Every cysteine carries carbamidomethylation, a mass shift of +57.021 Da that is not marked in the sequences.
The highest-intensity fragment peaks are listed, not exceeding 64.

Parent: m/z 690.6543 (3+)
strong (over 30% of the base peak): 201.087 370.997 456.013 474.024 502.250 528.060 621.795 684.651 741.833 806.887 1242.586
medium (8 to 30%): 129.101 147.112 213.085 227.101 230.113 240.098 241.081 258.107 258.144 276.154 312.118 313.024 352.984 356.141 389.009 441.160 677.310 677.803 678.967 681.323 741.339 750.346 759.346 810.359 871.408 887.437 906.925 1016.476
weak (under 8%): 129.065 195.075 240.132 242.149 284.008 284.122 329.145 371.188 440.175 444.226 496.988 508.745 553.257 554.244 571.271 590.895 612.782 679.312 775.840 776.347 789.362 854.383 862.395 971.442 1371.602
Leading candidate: QEAELQEPEEKQEPEEK
Est. probability: 0.99
Runners-up: -
Mods: none
Monoisotopic mass: 2068.9437 Da
Precursor mass error: -1.3 ppm
Matched intensity: 74%
Cleavages seen: 13 of 16
From protein: Testis-specific serine kinase substrate (TSKS, Q9UJT2)
Protein positions: 239-255
Taxon: Homo sapiens
Order not shown by the fragments: P8-E9, Q12-E13, P14-E15
Ion assignments: y1 147.112 | y2 276.154 | y4 502.250 | y6 759.346 | y7 887.437 | y7²⁺ 444.226 | y8 1016.476 | y8²⁺ 508.745 | y10 1242.586 | y10²⁺ 621.795 | y11 1371.602 | y12²⁺ 750.346 | y13²⁺ 806.887 | y14²⁺ 871.408 | y15²⁺ 906.925 | y16²⁺ 971.442 | b2 258.107 | b3 329.145 | b5 571.271 | y1-H2O 129.101 | y2-H2O 258.144 | y6-H2O 741.339 | y10-H2O²⁺ 612.782 | y11-H2O²⁺ 677.310 | y11-NH3²⁺ 677.803 | y12-NH3²⁺ 741.833 | y14-H2O²⁺ 862.395 | b2-H2O 240.098 | b2-NH3 241.081 | b3-NH3 312.118 | b4-H2O 440.175 | b4-NH3 441.160 | b5-H2O 553.257 | b5-NH3 554.244 | b6-H2O 681.323 | b7-H2O 810.359 | b13-H2O²⁺ 775.840 | b13-NH3²⁺ 776.347 | a2 230.113 | precursor-H2O³⁺ 684.651 | int. EA 201.087 | int. EP 227.101 | int. LQ 242.149 | int. EPE 356.141 | int. ELQ 371.188

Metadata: The sample comes from Homo sapiens. Peptides were generated by digestion with trypsin. Fragmented by HCD.